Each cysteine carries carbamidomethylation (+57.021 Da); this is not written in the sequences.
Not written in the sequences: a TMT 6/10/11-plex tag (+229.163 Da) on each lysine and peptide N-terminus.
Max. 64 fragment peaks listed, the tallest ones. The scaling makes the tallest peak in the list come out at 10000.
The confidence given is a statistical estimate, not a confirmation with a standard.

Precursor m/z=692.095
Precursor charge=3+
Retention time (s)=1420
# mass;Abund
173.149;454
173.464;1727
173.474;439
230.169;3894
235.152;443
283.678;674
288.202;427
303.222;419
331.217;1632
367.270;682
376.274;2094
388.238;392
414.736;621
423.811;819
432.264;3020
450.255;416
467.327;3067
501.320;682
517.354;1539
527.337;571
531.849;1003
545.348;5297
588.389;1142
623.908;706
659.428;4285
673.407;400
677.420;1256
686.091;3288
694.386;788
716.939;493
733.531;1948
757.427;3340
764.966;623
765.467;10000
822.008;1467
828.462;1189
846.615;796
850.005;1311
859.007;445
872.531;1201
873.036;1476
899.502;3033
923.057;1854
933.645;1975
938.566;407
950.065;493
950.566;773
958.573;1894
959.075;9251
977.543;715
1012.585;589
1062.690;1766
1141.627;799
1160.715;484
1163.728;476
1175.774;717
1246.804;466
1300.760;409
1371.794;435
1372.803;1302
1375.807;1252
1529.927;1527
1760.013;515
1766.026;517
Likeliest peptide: TTIPDAAIESIKK (0.99)
Modifications: only the fixed ones
Formula: C85[13C]12H167N18[15N]3O27
Calculated monoisotopic mass: 2073.2654 Da
Matched intensity: 69%
Assigned peaks:
y10++: 765.467
b3: 545.348
y8++: 659.428
intact tag: 230.169
b5: 757.427
precursor-H2O+++: 686.091
y4++: 467.327
b7: 899.502
b2: 432.264
y1: 376.274
y4: 933.645
y2: 733.531
y5: 1062.690
b1: 331.217
a3: 517.354
y10: 1529.927
y12++ isotope: 873.036
y11++: 822.008
b12++: 850.005
y12++: 872.531
b6: 828.462
y6++: 588.389
y5++: 531.849
y3++: 423.811
b9: 1141.627
y3: 846.615
y6: 1175.774
y7++: 623.908
y2++: 367.270
b8: 1012.585
b3-H2O: 527.337
y9++: 716.939
y7: 1246.804
a1: 303.222

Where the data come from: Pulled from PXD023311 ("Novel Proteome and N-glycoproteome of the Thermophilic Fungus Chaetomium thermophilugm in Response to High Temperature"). Organism: Thermochaetoides thermophila. Sample conditions: strain: CGMCC 3.17990; material: mycelium; medium: CCM medium; time: 3 days growth; temperature: 30, 50 and 55 °C mixed in one TMT set; fraction: 10. Proteins were proteolysed with trypsin. Peptides were fragmented with HCD and the spectra were recorded on Q Exactive Plus.